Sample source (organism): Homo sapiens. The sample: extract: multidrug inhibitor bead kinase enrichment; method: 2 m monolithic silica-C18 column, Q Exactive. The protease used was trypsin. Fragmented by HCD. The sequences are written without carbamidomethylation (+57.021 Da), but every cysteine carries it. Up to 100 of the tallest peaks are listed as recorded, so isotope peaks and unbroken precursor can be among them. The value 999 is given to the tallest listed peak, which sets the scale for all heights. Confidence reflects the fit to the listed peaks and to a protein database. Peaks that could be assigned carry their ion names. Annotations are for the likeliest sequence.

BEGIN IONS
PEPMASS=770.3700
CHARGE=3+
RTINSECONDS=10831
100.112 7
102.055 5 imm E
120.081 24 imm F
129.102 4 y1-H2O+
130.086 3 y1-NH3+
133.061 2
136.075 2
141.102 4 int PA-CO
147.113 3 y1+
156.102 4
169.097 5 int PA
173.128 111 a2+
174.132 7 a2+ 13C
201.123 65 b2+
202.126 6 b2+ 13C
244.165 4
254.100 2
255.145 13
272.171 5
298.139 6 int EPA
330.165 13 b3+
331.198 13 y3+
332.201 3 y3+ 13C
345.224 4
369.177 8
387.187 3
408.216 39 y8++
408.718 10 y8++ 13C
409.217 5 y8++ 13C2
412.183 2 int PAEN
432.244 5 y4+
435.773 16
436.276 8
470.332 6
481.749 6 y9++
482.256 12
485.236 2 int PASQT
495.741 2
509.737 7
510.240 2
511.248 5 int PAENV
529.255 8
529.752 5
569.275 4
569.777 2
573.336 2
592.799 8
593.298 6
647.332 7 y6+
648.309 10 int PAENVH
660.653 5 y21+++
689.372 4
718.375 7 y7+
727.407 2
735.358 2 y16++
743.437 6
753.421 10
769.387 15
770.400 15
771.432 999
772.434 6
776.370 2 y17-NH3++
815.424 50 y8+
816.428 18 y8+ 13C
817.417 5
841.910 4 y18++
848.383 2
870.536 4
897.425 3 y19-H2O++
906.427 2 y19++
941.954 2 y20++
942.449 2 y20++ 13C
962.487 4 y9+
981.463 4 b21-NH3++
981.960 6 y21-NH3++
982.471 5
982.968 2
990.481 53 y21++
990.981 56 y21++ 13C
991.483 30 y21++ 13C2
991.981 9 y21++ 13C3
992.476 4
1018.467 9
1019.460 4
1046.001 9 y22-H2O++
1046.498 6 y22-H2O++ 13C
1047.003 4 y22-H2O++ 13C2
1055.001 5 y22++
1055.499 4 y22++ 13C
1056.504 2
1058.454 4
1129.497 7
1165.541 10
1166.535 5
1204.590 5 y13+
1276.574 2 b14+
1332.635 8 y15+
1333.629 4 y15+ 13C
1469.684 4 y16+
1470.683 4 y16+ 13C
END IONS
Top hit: SLEPAENVHGAGGGAFPASQTPSK (0.90)
Modifications: none; Theoretical neutral mass: 2308.1084 Da; Error: -8.7 ppm; Share of listed intensity explained: 35%; Source protein: Proto-oncogene tyrosine-protein kinase Src (SRC, P12931); Residues: 17-40; Taxon: Homo sapiens; Precursor neutral mass: 2308.088 Da; Order not shown by the fragments: S1-L2, N7-V8, G10-A11, S19-Q20, P22-S23